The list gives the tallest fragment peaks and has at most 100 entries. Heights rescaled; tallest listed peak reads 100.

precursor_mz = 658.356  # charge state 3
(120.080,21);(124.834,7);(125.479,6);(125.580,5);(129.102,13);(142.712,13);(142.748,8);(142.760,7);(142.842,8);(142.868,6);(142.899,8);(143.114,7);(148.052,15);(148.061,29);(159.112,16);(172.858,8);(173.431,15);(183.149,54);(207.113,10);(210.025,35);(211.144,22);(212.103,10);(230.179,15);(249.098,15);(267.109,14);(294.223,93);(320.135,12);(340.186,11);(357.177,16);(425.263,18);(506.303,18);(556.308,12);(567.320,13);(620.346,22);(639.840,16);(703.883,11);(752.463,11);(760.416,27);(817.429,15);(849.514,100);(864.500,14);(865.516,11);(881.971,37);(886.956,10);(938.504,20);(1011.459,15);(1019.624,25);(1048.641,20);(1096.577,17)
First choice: PLENLEEEGLPK[Label:2H(4)]NPDLR[Label:13C(6)]
Certainty: 0.99
Also possible: none close
Modified residues: a SILAC label on K12 and a heavy SILAC label on R17
Formula: C79[13C]6H135[2H]4N23O30
Matched intensity: 58%
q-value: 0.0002
Source protein: 26S proteasome non-ATPase regulatory subunit 6 (PSMD6, Q15008)
Species: Homo sapiens
Precursor neutral mass: 1972.046 Da
Residues whose order the peaks leave open: P14-D15, L16-R17
Labelled peaks: a2 183.149, b2 211.144, internal NP 212.103, internal PK[Label:2H(4)] 230.179, y2 294.223, b3 340.186, internal LEN 357.177, y7^2+ 425.263, y4 506.303, b5 567.320, y5 620.346, y12^2+ 703.883, y6 752.463, y13^2+ 760.416, y7 849.514, y15^2+ 881.971, y16^2+ 938.504, b9 1011.459, y9 1019.624

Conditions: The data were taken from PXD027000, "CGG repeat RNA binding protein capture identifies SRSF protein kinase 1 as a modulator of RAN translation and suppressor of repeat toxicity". organism=Homo sapiens. Triplex SILAC HEK293T, PP7-tagged RNA baits captured with PCP-3xFLAG on M2 FLAG beads; on-bead DTT reduction and trypsin digestion; 50 cm PepMap C18 nano-LC, 180 min gradient; Orbitrap Fusion. Recorded for this sample: strain: HEK293T; material: cells; extract: FLAG pull-down of PP7-tagged RNA. enzyme=trypsin. Which instrument and fragmentation? Orbitrap Fusion and HCD.